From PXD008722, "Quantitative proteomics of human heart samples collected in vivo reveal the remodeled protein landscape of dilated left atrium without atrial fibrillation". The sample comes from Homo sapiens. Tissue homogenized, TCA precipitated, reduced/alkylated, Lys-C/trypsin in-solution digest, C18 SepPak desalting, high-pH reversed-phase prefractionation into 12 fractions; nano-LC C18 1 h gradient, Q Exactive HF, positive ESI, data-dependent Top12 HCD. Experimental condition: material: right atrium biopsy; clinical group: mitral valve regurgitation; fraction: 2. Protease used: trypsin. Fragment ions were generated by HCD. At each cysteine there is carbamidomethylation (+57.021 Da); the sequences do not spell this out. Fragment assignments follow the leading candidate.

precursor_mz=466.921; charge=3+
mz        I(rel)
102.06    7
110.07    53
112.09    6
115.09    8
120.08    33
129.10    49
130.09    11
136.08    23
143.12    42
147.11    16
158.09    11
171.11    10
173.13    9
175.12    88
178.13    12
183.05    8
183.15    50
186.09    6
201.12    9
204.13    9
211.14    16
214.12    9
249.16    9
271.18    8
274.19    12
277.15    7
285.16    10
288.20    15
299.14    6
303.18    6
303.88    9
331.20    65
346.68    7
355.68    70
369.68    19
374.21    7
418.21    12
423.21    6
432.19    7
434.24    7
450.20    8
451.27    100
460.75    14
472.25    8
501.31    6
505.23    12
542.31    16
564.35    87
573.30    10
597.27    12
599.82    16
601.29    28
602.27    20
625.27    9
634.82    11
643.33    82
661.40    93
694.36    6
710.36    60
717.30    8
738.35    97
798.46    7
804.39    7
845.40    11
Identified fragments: {"102.06": "imm. E", "110.07": "imm. H", "112.09": "imm. R-NH3", "136.08": "imm. Y", "158.09": "y1-NH3", "173.13": "a2", "175.12": "y1", "183.15": "int. PL-CO", "201.12": "b2", "211.14": "int. PL", "249.16": "int. LY-CO", "271.18": "y2-NH3", "277.15": "int. LY", "288.20": "y2", "331.20": "y5^2", "369.68": "b6^2", "374.21": "int. PLY", "418.21": "b7^2", "423.21": "int. REH", "434.24": "y3-NH3", "451.27": "y3", "472.25": "b4", "542.31": "y8^2", "564.35": "y4", "573.30": "a5", "599.82": "y9^2", "601.29": "b5", "634.82": "y10-NH3^2", "643.33": "y10^2", "661.40": "y5", "710.36": "a6", "738.35": "b6", "798.46": "y6"}
Proposed sequence: LSDREHPLYLR
Match confidence: firm, 99%
Mods: none
Calculated mass: 1397.7415 Da
Matched intensity: 70%
Protein match: Ras association domain-containing protein 3 (RASSF3, Q86WH2)
Residues: 158-168
Organism: Homo sapiens
Observed mass: 1397.741 Da
Residues the ladder does not order: none